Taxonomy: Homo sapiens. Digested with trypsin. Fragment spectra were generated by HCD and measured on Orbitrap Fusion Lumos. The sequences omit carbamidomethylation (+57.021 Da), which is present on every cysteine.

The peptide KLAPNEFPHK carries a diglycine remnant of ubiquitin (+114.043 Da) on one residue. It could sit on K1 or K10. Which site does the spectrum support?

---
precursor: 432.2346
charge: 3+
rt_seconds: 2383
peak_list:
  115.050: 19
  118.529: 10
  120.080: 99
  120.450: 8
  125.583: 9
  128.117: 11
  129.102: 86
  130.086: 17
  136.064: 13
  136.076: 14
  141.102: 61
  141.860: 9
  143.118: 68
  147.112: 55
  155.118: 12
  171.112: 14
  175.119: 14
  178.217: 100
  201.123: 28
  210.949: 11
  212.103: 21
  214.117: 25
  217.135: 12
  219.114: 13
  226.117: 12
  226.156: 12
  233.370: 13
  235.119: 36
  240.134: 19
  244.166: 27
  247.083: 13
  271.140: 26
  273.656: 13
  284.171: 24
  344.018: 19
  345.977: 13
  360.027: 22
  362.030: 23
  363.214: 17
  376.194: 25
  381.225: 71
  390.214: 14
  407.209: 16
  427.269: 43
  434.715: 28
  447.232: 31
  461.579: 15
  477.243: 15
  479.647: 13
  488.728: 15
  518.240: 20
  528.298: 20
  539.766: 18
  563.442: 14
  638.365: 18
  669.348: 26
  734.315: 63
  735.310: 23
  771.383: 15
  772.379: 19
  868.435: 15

Ion(s) y1 at 147.112, y3 at 381.225 and b3 at 427.269: match for K1, no match for K10. Modified at K1: K(+114.04)LAPNEFPHK.

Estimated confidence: very high
Labelled peaks:
F immonium	120.080
y1-H2O	129.102
y1-NH3	130.086
y1	147.112
y2	284.171
y3-H2O	363.214
y3	381.225
b3	427.269
y7++	434.715
y4	528.298
b5	638.365
y6	771.383
y7	868.435